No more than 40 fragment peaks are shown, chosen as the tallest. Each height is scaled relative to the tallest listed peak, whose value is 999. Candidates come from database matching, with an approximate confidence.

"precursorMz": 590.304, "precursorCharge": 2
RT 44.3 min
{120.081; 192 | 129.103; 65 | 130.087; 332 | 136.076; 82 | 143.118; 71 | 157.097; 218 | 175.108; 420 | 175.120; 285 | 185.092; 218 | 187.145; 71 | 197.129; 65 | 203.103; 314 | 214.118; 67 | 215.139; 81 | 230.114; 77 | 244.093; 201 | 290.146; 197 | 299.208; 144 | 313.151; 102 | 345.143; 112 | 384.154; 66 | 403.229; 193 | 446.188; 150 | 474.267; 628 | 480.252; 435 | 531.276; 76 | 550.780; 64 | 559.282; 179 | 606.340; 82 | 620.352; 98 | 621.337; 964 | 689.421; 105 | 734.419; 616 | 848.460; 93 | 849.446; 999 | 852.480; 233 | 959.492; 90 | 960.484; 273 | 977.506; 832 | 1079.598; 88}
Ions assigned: 175.120 is y1 +R | 290.146 is y2 +N(deam) | 403.229 is y3 +I | 474.267 is y4 +A | 621.337 is y5 +F | 734.419 is y6 +L | 849.446 is y7 +D | 977.506 is y8 +Q | 203.103 is b2 +TT | 446.188 is b4 +QD | 959.492 is y8-18 | 960.484 is y8-17 | 480.252 is y8-18^2 | 185.092 is b2-18 | 313.151 is b3-18 | 175.108 is a2 | 230.114 is TQ internal | 244.093 is QD internal | 345.143 is TQD internal | 120.081 is imm. F
Candidate: TTQDLFAIN(deam)R, probability 99%
Calculated monoisotopic mass: 1178.5932 Da
Explained intensity: 76%
Protein match: Rho-related BTB domain-containing protein 3 (RHOBTB3, O94955)
Residues: 301-310
Species: Homo sapiens
Residues whose order the peaks leave open: none

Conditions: The sample was sourced from Homo sapiens. Protease for the digest: trypsin. Ion dissociation was performed by HCD.